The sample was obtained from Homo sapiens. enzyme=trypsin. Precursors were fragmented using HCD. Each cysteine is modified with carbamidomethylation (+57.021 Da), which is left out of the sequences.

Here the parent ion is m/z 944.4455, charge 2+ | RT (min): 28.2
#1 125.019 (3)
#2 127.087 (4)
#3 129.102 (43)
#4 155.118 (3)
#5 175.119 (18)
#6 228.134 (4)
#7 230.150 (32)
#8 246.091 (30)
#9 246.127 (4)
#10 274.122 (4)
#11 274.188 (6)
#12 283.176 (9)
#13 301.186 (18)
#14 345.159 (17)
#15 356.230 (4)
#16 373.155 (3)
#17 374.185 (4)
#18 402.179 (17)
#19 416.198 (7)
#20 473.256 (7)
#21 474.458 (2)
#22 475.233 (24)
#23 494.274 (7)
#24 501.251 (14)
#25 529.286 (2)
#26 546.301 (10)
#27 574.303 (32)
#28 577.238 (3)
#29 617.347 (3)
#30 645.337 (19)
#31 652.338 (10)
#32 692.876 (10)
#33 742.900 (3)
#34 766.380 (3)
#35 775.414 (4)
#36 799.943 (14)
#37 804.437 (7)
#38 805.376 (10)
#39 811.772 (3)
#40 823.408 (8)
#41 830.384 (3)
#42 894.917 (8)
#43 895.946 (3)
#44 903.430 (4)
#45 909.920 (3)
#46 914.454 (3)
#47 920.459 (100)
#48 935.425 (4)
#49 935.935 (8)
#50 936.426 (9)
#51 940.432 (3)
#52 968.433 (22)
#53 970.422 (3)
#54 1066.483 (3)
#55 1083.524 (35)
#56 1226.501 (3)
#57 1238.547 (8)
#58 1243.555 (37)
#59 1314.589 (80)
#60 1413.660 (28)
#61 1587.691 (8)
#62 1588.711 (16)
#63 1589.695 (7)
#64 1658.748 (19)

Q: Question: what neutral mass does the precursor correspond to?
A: Multiplying (m/z − 1.00728) by 2 gives a neutral mass of 1886.876 Da.

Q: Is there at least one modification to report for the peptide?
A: Yes: carbamylation on the N-terminus.

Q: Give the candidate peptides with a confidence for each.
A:
1. (+43.01)-TKAMVACYPGNGTGYVR (prob. 99%)

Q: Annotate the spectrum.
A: 175.119 y1 | 274.188 y2 | 475.233 b4 | 494.274 y4 | 574.303 b5 | 617.347 a6 | 645.337 b6 | 652.338 y6 | 766.380 y7 | 805.376 b7 | 823.408 y8 | 903.430 y9-17 | 920.459 y9 | 935.935 prec-17(2+) | 968.433 b8 | 1083.524 y10 | 1243.555 y11 | 1314.589 y12 | 1413.660 y13